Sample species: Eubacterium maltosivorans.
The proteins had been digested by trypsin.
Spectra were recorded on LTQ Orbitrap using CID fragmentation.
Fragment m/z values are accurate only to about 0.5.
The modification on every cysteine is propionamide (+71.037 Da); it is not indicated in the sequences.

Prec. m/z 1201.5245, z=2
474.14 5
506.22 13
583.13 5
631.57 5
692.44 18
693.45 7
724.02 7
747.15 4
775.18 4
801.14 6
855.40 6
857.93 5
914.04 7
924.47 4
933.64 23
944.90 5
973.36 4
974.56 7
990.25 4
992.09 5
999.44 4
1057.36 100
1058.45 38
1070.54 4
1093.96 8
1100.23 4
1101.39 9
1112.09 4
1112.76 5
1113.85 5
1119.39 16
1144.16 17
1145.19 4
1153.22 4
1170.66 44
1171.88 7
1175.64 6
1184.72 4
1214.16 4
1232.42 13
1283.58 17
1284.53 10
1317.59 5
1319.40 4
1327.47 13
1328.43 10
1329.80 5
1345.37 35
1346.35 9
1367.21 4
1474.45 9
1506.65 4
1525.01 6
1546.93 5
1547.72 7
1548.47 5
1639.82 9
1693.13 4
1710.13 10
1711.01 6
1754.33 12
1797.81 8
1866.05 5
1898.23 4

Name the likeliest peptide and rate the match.
DTGMNEDDLQLISDYWETTR
Match probability: 99%
Runners-up: -

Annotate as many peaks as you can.
506.22 -> y4, 692.44 -> y5, 693.45 -> y5 isotope, 855.40 -> y6, 933.64 -> y15-H2O²⁺, 973.36 -> b9-H2O, 999.44 -> y16²⁺, 1057.36 -> y8, 1058.45 -> y8 isotope, 1101.39 -> b10-H2O, 1119.39 -> b10, 1144.16 -> y19²⁺, 1170.66 -> y9, 1232.42 -> b11, 1283.58 -> y10, 1284.53 -> y10 isotope, 1317.59 -> a12, 1327.47 -> b12-H2O, 1328.43 -> b12-H2O isotope, 1345.37 -> b12, 1346.35 -> b12 isotope, 1506.65 -> y12-H2O, 1547.72 -> b14, 1639.82 -> y13

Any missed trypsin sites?
Missed cleavages: none.

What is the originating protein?
Pyruvate carboxylase (CPZ25_016565, A0A4V1GMD1), residues 787 to 806.